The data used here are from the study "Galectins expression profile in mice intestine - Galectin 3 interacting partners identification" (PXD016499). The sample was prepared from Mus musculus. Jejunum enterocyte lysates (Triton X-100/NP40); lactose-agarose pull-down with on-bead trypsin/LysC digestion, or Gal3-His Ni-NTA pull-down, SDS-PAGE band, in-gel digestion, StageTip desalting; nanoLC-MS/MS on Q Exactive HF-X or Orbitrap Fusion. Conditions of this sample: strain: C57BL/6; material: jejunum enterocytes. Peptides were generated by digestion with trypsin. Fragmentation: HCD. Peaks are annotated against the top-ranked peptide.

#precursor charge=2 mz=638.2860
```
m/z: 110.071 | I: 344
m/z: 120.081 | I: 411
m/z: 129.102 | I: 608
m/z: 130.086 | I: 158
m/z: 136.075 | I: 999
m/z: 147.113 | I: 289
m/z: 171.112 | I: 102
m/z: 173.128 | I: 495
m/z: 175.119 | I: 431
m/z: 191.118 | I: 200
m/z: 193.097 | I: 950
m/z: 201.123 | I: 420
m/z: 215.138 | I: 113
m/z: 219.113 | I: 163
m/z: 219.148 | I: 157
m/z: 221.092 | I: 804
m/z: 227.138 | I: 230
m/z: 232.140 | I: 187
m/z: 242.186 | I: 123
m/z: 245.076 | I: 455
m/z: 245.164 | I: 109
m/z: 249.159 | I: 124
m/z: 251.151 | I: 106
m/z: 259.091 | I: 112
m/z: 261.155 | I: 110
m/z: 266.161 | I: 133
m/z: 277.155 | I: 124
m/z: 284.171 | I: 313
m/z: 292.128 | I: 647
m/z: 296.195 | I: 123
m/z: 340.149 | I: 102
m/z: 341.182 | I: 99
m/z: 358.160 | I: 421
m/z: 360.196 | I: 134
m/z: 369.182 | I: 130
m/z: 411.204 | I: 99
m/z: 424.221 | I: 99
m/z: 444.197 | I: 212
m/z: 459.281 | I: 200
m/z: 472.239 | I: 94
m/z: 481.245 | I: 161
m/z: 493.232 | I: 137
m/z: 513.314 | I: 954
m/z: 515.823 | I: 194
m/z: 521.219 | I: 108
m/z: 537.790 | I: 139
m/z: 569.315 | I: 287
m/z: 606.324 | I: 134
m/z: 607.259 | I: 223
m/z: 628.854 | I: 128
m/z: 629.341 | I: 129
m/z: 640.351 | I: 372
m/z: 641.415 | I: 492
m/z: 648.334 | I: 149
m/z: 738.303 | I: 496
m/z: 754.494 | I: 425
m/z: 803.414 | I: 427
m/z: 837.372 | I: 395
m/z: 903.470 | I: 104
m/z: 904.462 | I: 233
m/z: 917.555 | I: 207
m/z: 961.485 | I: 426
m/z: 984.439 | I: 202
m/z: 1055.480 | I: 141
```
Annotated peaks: 147.113 [y1], 284.171 [y2], 444.197 [y3], 607.259 [y4], 738.303 [y5], 837.372 [y6], 984.439 [y7], 1055.480 [y8], 221.092 [b2], 292.128 [b3], 129.102 [y1-H2O], 130.086 [y1-NH3], 266.161 [y2-H2O], 193.097 [a2], 481.245 [YAFV internal], 110.071 [imm H], 120.081 [imm F], 136.075 [imm Y]
Leading candidate: GYAFVMYC(cam)HK (99%)
Modified residues: carbamidomethylation on C8; Calculated monoisotopic mass: 1274.5576 Da; Precursor mass error: -0.1 ppm; Explained intensity: 42%; Bonds covered: 8 of 9; Organism: Mus musculus; Stretches of unproven order: G1-Y2
Probably co-isolated: LSLGTYASLHGR/2 at m/z 637.85, with 175.119 [y1], 201.123 [b2], 232.140 [y2], 569.315 [y5], 640.351 [y6], 803.414 [y7], 904.462 [y8], 961.485 [y9]